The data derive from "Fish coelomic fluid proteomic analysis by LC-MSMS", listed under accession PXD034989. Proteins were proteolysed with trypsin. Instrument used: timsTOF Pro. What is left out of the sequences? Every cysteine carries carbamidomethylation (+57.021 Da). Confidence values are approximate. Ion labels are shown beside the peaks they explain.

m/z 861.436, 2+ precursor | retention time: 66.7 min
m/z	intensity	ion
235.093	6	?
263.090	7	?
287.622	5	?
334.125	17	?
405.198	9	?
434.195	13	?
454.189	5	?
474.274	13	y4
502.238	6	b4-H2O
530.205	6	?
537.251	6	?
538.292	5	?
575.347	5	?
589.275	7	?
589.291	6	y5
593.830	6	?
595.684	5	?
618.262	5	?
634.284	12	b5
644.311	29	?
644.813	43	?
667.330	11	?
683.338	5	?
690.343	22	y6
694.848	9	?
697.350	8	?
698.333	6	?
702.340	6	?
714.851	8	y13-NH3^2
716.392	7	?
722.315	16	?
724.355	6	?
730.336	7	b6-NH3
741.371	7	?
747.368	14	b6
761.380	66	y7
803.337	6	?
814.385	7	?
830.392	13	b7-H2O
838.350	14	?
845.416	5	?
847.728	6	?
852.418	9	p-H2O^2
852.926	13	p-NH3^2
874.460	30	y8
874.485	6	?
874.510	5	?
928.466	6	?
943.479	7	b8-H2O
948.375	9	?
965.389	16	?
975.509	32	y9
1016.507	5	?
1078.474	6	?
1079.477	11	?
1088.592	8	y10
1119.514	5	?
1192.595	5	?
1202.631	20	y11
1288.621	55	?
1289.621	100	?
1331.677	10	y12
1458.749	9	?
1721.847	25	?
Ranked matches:
  YINENLTIATDELGR	0.99
Monoisotopic mass: 1720.8632 Da; Intensity explained: 34%; Cleavages seen: 9 of 14; Neutral mass: 1720.857 Da; Order taken from the database: Y1-N3, E12-R15